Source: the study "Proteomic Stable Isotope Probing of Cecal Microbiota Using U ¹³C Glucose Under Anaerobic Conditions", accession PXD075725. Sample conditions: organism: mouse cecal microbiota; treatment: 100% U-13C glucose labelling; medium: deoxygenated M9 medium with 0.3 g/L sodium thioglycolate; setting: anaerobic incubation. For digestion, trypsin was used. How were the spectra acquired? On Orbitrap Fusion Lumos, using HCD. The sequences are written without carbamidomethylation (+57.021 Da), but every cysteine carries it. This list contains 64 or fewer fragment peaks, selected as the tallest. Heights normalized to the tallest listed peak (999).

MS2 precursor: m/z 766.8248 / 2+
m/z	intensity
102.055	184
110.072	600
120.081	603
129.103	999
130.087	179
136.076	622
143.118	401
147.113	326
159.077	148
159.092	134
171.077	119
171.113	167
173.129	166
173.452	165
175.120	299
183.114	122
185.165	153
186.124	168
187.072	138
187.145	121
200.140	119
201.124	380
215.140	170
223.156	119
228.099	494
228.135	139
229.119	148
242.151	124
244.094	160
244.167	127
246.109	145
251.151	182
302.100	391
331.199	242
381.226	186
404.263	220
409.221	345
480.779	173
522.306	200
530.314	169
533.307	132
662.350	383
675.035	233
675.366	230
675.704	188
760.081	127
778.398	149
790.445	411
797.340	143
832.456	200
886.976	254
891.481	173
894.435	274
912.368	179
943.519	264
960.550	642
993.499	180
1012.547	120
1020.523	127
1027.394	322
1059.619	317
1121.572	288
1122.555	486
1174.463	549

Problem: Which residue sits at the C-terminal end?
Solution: It is arginine (R).

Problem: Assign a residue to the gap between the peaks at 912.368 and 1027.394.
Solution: Gap of 115.026 observed, consistent with residue mass 115.027 for aspartate (D).

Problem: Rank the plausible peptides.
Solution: {"STGIFDDNCNSFR": "99%"}

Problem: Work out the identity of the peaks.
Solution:
  120.081 imm. F
  171.077 b(2)-H2O
  175.120 y(1)
  228.099 b(3)-H2O
  246.109 b(3)
  409.221 y(3)
  797.340 y(6)
  912.368 y(7)
  1027.394 y(8)
  1174.463 y(9)

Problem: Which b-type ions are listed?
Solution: b3.

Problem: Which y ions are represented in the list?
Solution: y1, y3, y6, y7, y8 and y9.

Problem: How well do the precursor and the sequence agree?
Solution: -0.7 ppm, based on a calculated m/z of 766.8254.